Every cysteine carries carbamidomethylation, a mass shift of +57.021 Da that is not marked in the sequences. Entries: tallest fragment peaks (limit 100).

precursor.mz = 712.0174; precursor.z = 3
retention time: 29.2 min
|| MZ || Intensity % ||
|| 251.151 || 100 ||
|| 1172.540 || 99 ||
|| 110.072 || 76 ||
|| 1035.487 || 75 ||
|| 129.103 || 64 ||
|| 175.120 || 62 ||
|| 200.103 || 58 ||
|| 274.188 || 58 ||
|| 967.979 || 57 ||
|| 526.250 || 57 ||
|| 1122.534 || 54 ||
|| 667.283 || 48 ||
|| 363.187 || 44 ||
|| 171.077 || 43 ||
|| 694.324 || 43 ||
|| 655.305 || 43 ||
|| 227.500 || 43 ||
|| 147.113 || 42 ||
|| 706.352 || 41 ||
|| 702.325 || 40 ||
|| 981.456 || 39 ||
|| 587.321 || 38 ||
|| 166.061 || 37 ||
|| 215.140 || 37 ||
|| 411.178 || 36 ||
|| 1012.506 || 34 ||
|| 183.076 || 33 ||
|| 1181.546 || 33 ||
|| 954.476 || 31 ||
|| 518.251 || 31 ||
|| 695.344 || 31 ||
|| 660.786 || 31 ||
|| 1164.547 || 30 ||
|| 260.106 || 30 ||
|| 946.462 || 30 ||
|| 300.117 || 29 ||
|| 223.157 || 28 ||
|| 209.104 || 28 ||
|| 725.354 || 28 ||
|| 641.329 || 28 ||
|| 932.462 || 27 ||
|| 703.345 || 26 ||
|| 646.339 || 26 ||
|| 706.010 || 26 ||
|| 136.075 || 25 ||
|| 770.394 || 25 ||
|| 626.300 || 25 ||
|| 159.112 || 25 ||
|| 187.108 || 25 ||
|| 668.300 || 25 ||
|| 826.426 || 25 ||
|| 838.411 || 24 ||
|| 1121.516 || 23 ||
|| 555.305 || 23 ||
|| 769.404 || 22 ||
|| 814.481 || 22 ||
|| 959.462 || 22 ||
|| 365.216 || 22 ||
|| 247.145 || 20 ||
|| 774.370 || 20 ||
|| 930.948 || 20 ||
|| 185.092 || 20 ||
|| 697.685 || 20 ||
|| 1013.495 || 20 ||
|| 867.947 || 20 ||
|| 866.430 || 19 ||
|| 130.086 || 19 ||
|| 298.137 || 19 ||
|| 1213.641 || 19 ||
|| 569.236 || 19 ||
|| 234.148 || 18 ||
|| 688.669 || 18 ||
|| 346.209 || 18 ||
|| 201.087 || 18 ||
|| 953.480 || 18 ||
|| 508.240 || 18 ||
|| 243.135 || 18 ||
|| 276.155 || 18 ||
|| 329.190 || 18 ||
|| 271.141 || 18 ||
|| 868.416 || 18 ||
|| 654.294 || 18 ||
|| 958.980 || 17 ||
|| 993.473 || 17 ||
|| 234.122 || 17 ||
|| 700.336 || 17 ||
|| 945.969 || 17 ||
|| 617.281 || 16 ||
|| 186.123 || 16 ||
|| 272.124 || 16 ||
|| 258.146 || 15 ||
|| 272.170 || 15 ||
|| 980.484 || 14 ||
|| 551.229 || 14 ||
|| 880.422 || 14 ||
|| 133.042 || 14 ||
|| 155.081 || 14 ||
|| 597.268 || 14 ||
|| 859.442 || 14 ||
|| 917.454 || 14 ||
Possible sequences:
- AQAEATLPSVQADVKPSEVR with a calcium ion in place of two protons (+37.947 Da); the site is not settled (possible)
Annotation:
175.120,y1
274.188,y2
587.321,y5
814.481,y7
725.354,y13^2
867.947,y16^2
932.462,y17^2
967.979,y18^2
200.103,b2
271.141,b3
774.370,b15^2
866.430,b17^2
930.948,b18^2
980.484,b19^2
859.442,y16-NH3^2
958.980,y18-H2O^2
959.462,y18-NH3^2
183.076,b2-NH3
706.010,p-H2O^3
706.352,p-NH3^3
272.124,AEA internal

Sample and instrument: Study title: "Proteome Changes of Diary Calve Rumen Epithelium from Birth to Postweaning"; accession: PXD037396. Derived from Bos taurus. The sample: strain: Holstein; material: rumen epithelium. Digestion enzyme: trypsin. Tandem mass spectra were obtained on Q Exactive HF by means of HCD fragmentation.